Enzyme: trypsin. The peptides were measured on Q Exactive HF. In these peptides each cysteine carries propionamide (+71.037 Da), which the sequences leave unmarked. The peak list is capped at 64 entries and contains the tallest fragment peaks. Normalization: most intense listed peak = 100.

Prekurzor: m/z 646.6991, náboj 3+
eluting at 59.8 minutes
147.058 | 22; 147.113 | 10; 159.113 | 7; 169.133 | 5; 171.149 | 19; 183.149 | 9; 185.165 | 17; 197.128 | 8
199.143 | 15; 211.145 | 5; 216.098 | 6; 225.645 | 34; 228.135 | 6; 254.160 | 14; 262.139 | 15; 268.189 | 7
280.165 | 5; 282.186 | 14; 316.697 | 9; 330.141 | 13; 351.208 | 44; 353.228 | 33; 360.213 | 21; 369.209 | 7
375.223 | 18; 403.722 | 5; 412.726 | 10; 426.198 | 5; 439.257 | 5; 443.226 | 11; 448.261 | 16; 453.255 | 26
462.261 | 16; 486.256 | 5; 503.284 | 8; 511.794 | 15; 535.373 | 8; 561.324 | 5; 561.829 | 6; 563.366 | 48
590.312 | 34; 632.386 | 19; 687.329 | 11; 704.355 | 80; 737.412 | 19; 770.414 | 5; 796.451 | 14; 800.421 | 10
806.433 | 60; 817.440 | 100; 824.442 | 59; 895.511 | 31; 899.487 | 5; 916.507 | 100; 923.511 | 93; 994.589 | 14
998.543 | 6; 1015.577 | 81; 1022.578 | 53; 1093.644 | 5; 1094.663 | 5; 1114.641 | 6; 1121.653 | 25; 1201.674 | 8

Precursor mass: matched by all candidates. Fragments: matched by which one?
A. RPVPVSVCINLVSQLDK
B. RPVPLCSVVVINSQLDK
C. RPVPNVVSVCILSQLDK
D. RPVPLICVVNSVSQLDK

Option: B; peptide: RPVPLCSVVVINSQLDK.

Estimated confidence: confident, 99%
Ions assigned: 817.440 [y7]; 916.507 [y8]; 923.511 [b8]; 1015.577 [y9]; 704.355 [y6]; 806.433 [b7-H2O]; 824.442 [b7]; 1022.578 [b9]; 563.366 [b5]; 225.645 [b4²⁺]; 590.312 [y5]; 353.228 [b3]; 895.511 [a8]; 453.255 [b8-H2O²⁺]; 1121.653 [b10]; 737.412 [b6]; 171.149 [internal VV-CO]; 375.223 [y3]; 462.261 [b8²⁺]; 199.143 [internal VV]; 511.794 [b9²⁺]; 262.139 [y2]; 282.186 [b5²⁺]; 994.589 [a9]; 254.160 [b2]; 796.451 [a7]; 330.141 [internal NSQ]; 443.226 [internal INSQ]; 687.329 [y6-NH3]; 147.113 [y1]; 412.726 [b7²⁺]; 800.421 [y7-NH3]; 183.149 [internal PL-CO]; 503.284 [y4]; 1201.674 [y11]; 535.373 [a5]; 197.128 [internal PV]; 369.209 [b6²⁺]; 216.098 [internal SQ]; 998.543 [y9-NH3]; 1114.641 [y10]; 561.829 [b10²⁺ iso1]; 228.135 [internal IN]; 169.133 [internal PV-CO]; 561.324 [b10²⁺]; 899.487 [y8-NH3]; 486.256 [y4-NH3]; 211.145 [internal PL]; 403.722 [b7-H2O²⁺]